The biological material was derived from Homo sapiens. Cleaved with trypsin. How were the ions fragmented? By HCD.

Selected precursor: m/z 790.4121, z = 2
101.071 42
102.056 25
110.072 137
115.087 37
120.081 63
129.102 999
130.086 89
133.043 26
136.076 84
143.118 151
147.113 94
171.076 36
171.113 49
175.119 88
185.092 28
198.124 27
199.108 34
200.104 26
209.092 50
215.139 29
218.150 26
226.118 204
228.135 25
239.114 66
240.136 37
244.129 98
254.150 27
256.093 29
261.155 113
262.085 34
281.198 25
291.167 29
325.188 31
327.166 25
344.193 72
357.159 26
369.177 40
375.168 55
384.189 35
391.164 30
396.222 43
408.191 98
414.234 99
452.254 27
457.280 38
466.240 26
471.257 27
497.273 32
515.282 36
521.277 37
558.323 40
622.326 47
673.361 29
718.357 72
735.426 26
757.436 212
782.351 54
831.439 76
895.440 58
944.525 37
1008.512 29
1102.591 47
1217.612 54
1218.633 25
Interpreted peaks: y1 = 147.113, y2 = 261.155, y3 = 408.191, y4 = 521.277, y5 = 622.326, y6 = 782.351, y7 = 895.440, y8 = 1008.512, b2 = 171.113, b4 = 414.234, b5 = 471.257, y1-H2O = 129.102, y1-NH3 = 130.086, y2-NH3 = 244.129, y3-CH4SO = 344.193, y3-NH3 = 391.164, y5-CH4SO = 558.323, y6-CH4SO = 718.357, y7-CH4SO = 831.439, y8-CH4SO = 944.525, y10-CH4SO = 1102.591, y11-CH4SO = 1217.612, b3-H2O = 281.198, b4-H2O = 396.222, a2 = 143.118, internal LC[+57.0215]T-H2O = 357.159, internal LC[+57.0215]T = 375.168, Imm-C(cam) = 133.043
Best candidate: GLKDGTILC[+57.0215]TLM[+15.9949]NK (prob. 99%)
Mods: carbamidomethylation on C9 and oxidation on M12 | Chemical formula: C66H118N18O22S2 | Matched intensity: 60% | Cleavages seen: 11 of 13 | Organism: Homo sapiens | Residues the ladder does not order: G1-L2, K3-D4